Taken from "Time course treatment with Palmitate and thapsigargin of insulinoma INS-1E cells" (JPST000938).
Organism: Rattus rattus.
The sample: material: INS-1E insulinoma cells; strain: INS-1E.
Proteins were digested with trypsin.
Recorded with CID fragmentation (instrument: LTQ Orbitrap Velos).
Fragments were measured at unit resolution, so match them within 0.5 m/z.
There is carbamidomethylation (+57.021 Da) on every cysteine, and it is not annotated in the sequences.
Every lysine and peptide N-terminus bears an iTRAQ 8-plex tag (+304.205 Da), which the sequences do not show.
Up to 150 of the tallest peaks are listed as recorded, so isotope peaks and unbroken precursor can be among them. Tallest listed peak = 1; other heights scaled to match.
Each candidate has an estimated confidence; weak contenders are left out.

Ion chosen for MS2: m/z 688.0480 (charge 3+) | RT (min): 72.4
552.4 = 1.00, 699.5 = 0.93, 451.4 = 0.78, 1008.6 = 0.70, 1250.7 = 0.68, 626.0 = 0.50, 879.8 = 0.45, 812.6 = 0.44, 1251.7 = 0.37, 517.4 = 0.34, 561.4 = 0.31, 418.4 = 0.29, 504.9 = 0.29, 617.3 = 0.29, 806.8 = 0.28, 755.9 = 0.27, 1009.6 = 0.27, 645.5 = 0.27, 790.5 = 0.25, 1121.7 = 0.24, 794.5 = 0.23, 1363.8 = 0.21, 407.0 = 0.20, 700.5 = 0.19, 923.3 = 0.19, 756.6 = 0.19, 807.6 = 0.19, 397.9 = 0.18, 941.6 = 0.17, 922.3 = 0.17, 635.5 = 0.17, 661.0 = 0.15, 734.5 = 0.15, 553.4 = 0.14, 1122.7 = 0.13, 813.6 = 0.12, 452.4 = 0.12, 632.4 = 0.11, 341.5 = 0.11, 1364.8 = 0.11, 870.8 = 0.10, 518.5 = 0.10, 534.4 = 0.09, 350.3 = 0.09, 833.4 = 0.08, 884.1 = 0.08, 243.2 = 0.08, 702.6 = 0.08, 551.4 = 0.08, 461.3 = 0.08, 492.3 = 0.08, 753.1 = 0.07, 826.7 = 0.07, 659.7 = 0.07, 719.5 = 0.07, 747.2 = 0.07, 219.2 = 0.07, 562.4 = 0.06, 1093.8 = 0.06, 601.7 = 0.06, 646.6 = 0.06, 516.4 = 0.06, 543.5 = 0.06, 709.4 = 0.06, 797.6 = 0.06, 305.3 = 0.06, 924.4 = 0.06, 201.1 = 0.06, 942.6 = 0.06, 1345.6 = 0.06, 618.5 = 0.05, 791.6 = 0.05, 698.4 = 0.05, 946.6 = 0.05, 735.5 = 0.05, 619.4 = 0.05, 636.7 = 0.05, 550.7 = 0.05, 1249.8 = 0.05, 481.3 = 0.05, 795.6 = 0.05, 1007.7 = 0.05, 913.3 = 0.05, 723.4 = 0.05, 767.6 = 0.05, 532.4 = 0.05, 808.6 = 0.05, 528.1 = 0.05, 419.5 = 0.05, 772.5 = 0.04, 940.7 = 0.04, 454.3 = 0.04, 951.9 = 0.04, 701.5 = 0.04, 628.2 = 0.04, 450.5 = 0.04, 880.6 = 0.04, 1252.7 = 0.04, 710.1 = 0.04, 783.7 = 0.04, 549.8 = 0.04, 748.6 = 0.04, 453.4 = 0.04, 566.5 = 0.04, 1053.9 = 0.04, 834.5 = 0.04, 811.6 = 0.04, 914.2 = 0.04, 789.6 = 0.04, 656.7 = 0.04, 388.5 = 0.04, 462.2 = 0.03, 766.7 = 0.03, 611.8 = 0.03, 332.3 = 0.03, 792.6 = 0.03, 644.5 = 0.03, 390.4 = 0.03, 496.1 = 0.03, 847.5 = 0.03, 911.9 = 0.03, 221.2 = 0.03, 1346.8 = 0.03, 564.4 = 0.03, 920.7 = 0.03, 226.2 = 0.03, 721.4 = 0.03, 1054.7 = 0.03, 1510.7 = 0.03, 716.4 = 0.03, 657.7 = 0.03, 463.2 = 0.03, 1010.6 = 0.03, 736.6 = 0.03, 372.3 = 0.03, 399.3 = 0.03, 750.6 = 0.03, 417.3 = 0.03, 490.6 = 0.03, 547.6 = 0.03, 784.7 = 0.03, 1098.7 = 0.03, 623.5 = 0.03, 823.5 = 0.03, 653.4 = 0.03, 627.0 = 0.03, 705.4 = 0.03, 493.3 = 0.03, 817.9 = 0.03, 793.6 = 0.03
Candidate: LVDSAW[+31.9898]LEIM[+15.9949]TK
Estimated probability: 0.90
Elemental formula: C78[13C]14H152N20[15N]2O28S | Mass error: -2.7 ppm | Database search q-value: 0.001 | Residues the ladder does not order: none
Fragment matches: y2 (552.4), y3 (699.5), y1 (451.4), b6 (1008.6), b8 (1250.7), b8²⁺ (626.0), y4 (812.6), b8 M+1 (1251.7), b2 (517.4), b7²⁺ (561.4), b1 (418.4), b6²⁺ (504.9), b11²⁺ (806.8), b10²⁺ (755.9), b6 M+1 (1009.6), b5 (790.5), b7 (1121.7), y4-H2O (794.5), b9 (1363.8), y4²⁺ (407.0), y3 M+1 (700.5), y5 (941.6), y2 M+1 (553.4), b7 M+1 (1122.7), y4 M+1 (813.6), y1 M+1 (452.4), b3 (632.4), b9 M+1 (1364.8), b2 M+1 (518.5), y2-H2O (534.4), y3²⁺ (350.3), b4 (719.5), y5 M+1 (942.6), b5 M+1 (791.6), b1 M+1 (419.5), b5-H2O (772.5), a1 (390.4)